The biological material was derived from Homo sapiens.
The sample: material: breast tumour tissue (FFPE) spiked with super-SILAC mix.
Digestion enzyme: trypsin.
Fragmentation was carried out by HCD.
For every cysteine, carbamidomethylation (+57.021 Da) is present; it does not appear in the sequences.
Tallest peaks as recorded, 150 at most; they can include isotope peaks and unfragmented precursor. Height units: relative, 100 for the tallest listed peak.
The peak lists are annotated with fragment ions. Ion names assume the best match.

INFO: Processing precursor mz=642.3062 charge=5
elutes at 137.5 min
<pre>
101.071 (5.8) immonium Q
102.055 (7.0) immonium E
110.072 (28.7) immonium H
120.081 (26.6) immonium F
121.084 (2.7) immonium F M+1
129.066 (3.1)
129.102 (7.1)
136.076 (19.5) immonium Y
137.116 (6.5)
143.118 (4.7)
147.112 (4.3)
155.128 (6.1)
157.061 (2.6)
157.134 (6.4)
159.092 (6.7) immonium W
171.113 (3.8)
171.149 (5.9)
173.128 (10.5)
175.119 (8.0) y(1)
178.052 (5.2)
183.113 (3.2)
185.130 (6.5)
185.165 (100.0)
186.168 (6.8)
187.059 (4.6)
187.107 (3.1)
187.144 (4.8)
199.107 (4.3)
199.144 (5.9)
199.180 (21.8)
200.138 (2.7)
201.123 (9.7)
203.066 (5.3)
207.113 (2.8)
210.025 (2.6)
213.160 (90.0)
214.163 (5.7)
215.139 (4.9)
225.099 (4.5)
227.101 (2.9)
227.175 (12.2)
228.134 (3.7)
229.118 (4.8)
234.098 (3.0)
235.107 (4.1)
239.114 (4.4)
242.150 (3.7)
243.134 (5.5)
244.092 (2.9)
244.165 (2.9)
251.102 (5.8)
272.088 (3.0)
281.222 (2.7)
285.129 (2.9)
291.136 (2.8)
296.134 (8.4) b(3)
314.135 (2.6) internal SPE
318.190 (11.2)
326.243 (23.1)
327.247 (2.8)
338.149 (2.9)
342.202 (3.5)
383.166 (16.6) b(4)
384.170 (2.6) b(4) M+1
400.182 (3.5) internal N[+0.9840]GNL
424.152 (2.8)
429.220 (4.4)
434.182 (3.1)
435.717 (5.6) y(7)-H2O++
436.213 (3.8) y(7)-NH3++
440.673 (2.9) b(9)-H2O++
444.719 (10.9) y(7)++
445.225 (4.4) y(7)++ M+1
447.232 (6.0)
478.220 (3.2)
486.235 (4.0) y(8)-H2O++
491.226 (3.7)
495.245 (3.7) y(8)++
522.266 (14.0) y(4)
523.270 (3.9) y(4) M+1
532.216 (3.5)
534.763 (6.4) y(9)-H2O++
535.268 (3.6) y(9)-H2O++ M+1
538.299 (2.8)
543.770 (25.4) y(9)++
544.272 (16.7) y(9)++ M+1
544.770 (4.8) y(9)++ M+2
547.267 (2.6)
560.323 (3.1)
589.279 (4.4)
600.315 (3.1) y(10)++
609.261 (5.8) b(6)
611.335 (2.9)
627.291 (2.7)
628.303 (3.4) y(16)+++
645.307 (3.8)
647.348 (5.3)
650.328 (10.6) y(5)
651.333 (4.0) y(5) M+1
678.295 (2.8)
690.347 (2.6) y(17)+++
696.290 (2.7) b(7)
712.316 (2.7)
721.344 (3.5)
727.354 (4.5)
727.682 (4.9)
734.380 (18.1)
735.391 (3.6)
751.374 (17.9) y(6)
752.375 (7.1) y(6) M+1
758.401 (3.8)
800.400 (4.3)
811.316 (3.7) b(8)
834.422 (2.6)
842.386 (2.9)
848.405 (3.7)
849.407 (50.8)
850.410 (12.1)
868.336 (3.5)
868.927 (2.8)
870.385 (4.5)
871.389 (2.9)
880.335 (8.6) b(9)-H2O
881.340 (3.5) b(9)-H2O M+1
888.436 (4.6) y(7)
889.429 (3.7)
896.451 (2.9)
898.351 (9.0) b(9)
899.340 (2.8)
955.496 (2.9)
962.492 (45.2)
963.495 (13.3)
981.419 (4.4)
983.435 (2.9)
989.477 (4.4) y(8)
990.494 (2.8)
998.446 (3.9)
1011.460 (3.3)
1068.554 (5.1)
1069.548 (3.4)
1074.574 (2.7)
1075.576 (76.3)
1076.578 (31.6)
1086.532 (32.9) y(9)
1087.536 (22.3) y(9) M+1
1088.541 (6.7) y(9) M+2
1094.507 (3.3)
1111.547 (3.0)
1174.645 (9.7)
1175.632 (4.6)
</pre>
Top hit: GTHSPESDSIQWFHN[+0.9840]GNLIPTHTQPSYR
Confidence: more likely than not, 70%
Competing matches: GTHSPESDSIQWFHNGN[+0.9840]LIPTHTQPSYR, less likely, 15%; GTHSPESDSIQ[+0.9840]WFHNGNLIPTHTQPSYR, less likely, 10%
The site of the modification is ambiguous.